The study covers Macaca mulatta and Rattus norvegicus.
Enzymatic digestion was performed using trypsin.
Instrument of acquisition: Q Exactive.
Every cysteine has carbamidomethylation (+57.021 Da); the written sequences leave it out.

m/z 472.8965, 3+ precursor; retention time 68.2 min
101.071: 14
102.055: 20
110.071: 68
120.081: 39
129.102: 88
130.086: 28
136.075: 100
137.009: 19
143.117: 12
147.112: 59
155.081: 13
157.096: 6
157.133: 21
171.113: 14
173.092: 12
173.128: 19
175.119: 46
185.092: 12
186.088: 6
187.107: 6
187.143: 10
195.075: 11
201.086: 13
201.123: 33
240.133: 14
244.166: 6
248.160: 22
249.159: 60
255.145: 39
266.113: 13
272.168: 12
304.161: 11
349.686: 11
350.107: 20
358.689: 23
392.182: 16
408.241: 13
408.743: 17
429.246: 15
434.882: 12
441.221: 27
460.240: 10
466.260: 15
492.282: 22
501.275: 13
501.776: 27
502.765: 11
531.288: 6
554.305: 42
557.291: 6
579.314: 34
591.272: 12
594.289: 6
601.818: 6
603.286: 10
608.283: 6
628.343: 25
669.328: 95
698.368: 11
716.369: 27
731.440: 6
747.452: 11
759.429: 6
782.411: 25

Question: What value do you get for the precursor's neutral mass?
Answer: That works out to 1415.668 Da: (m/z − 1.00728) × 3.

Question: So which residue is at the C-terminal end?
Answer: K = lysine.

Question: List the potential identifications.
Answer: NPSDSTVHSPFTK, confident, 99%

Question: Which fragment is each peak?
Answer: y_1-H2O (129.10) | immonium H (110.07) | y_1 (147.11) | immonium F (120.08) | y_5 (579.31) | y_1-NH3 (130.09) | y_6 (716.37) | y_6 2+ (358.69) | y_2 (248.16) | y_4 (492.28) | y_12 3+ (434.88) | y_6-H2O 2+ (349.69) | y_6-H2O (698.37) | b_2-NH3 (195.08) | y_11 2+ (603.29) | y_11-H2O 2+ (594.29)
Apparently also in the isolation window: YLDIHER (2+, m/z 473.24): y_1 (175.12) | y_2 (304.16) | b_3 (392.18) | y_3 (441.22) | y_4 (554.31) | y_5 (669.33) | y_6 (782.41)